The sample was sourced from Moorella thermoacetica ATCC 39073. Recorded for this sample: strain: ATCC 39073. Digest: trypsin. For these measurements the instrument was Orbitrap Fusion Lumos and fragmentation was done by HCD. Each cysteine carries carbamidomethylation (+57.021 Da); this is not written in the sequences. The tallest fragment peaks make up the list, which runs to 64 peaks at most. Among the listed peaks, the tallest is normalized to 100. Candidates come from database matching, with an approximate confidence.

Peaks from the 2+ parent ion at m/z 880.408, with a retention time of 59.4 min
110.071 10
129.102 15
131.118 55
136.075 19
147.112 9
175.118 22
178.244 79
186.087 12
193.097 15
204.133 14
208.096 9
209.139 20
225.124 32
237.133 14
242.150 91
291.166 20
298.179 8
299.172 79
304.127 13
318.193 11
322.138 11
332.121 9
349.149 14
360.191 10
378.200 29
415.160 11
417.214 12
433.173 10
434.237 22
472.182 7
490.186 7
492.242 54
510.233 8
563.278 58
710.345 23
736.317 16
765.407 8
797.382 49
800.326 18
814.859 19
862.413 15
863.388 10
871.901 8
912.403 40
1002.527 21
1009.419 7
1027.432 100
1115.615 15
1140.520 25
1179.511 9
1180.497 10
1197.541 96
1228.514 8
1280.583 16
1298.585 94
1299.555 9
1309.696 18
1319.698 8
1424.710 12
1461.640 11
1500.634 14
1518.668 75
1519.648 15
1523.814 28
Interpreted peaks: 147.112 y(1), 204.133 y(2), 291.166 y(3), 378.200 y(4), 492.242 y(5), 710.345 y(7), 797.382 y(8), 912.403 y(9), 1027.432 y(10), 1140.520 y(11), 1298.585 y(13), 1461.640 y(14), 1518.668 y(15), 242.150 b(2), 299.172 b(3), 563.278 b(5), 1197.541 b(11), 129.102 y(1)-H2O, 360.191 y(4)-H2O, 1009.419 y(10)-H2O, 1280.583 y(13)-H2O, 814.859 y(16)-H2O++, 225.124 b(2)-NH3, 871.901 precursor-NH3++, 186.087 int. QG, 304.127 int. GYT-H2O, 322.138 int. GYT, 349.149 int. QGY, 136.075 immonium Y
Proposed sequence: LQGYTGIDDSFANSSGK - 99%
Modifications: none
Explained intensity: 65%
Backbone bonds with an ion: 15 of 16
Observed mass: 1758.801 Da
Order not shown by the fragments: L1-Q2